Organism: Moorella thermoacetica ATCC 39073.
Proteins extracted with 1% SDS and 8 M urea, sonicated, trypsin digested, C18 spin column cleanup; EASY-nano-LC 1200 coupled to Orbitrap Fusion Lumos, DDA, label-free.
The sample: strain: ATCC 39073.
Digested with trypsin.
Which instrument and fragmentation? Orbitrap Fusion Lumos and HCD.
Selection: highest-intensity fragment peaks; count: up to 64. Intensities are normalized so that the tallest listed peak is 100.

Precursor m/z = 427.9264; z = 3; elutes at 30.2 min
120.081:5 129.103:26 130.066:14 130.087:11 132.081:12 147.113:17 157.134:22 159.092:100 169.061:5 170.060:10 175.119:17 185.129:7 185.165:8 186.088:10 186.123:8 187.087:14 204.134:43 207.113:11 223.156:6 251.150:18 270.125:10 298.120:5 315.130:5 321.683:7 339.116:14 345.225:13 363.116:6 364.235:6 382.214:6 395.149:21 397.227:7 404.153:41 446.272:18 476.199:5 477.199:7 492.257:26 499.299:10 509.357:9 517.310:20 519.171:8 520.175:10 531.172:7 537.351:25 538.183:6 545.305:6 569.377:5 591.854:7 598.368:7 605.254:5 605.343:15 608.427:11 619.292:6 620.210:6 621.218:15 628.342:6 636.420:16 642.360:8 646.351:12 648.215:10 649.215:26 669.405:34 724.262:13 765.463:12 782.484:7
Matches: {"VLRPAVEATGLR": 0.99}
Modifications: none
Theoretical neutral mass: 1280.7565 Da
Matched intensity: 21%
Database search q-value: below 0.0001
Precursor neutral mass: 1280.757 Da
Peak labels:
120.081 5 ?
129.103 26 ?
130.066 14 ?
130.087 11 ?
132.081 12 ?
147.113 17 ?
157.134 22 ?
159.092 100 ?
169.061 5 ?
170.060 10 ?
175.119 17 y(1)
185.129 7 ?
185.165 8 a(2)
186.088 10 ?
186.123 8 ?
187.087 14 ?
204.134 43 ?
207.113 11 ?
223.156 6 ?
251.150 18 ?
270.125 10 ?
298.120 5 ?
315.130 5 ?
321.683 7 ?
339.116 14 ?
345.225 13 y(3)
363.116 6 ?
364.235 6 ?
382.214 6 ?
395.149 21 ?
397.227 7 ?
404.153 41 ?
446.272 18 y(4)
476.199 5 ?
477.199 7 ?
492.257 26 ?
499.299 10 y(5)-H2O
509.357 9 a(5)
517.310 20 y(5)
519.171 8 ?
520.175 10 ?
531.172 7 ?
537.351 25 b(5)
538.183 6 ?
545.305 6 ?
569.377 5 ?
591.854 7 y(11)^2
598.368 7 ?
605.254 5 ?
605.343 15 ?
608.427 11 a(6)
619.292 6 ?
620.210 6 ?
621.218 15 ?
628.342 6 y(6)-H2O
636.420 16 b(6)
642.360 8 ?
646.351 12 y(6)
648.215 10 ?
649.215 26 ?
669.405 34 ?
724.262 13 ?
765.463 12 b(7)
782.484 7 ?